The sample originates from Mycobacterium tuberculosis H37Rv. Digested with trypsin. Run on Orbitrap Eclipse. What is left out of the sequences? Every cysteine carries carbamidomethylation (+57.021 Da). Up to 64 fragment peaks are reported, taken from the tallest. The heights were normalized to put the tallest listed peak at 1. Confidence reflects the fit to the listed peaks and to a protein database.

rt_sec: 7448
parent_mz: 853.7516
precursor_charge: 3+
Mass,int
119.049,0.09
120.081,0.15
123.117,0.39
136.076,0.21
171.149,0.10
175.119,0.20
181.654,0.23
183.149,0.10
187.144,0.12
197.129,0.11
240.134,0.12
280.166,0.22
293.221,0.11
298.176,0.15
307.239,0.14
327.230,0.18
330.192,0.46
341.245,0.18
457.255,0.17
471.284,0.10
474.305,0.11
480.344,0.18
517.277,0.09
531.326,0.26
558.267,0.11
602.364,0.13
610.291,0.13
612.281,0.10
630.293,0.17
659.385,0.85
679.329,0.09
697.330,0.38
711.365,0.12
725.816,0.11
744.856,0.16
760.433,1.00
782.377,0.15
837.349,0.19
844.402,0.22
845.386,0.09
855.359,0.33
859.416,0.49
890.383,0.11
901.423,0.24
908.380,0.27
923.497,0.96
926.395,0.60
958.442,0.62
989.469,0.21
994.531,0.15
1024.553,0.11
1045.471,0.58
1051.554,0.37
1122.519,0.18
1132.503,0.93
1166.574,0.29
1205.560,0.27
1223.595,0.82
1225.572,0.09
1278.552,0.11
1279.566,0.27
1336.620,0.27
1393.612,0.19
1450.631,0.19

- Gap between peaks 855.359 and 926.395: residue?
  Gap: 71.036 | Match: alanine (A) | Residue mass: 71.037

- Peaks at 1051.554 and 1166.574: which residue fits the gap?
  The match is aspartate (D): gap 115.020, residue mass 115.027.

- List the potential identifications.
  TGSDTM[Oxidation]FVAPVTIGDGAYTGAGTVVR [99%]

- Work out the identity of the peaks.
  F immonium (120.081), Y immonium (136.076), y(1) (175.119), internal-PV (197.129), internal-PVT-H2O (280.166), internal-PVT (298.176), y(7)²⁺ (330.192), y(4) (474.305), y(11)-H2O²⁺ (517.277), y(5) (531.326), y(6) (602.364), y(7) (659.385), y(8) (760.433), b(8)-H2O (837.349), b(8) (855.359), b(9)-H2O (908.380), y(9) (923.497), b(9) (926.395), y(10) (994.531), y(11) (1051.554), b(11) (1122.519), y(12) (1166.574), b(12)-H2O (1205.560), y(13) (1223.595)
Probable second peptide in the scan: GSLGGGFSSGGFSGGSFSR (2+), giving y(7) (697.330), y(8) (844.402), y(9) (901.423), y(10) (958.442), y(11) (1045.471), y(12) (1132.503), y(13) (1279.566), y(15) (1393.612), y(16) (1450.631)